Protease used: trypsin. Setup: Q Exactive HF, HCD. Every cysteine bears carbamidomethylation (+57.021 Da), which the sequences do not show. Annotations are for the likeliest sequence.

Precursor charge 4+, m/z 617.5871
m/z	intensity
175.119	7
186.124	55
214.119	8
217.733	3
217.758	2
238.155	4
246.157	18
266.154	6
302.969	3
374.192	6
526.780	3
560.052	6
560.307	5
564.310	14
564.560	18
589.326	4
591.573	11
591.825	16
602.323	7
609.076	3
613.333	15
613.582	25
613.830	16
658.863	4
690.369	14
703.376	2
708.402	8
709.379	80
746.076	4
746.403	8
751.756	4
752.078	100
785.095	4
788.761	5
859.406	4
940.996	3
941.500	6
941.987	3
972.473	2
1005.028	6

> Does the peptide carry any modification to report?
No, none.

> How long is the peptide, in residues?
Length: 22 residues.

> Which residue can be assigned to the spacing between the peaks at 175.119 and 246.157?
The residue matching the gap of 71.038 is alanine (A), residue mass 71.037.

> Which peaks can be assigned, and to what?
175.119,y1 +R
246.157,y2 +A
266.154,y4^2+ +RE
374.192,y6^2+ +SE
602.323,y10^2+
658.863,y11^2+ +L
708.402,y12^2+ +V
690.369,y18^3+
709.379,y19^3+ +G
752.078,y20^3+ +K
564.310,y20^4+
785.095,y21^3+ +V
214.119,b2 +NV
526.780,b10^2+
972.473,y8-NH3
186.124,a2
613.333,precursor-NH3^4+
564.560,y20^4+ iso1
613.582,precursor-NH3^4+ iso1
613.830,precursor-NH3^4+ iso2

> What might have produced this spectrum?
NVKGPVREGDVLTLLESEREAR - secure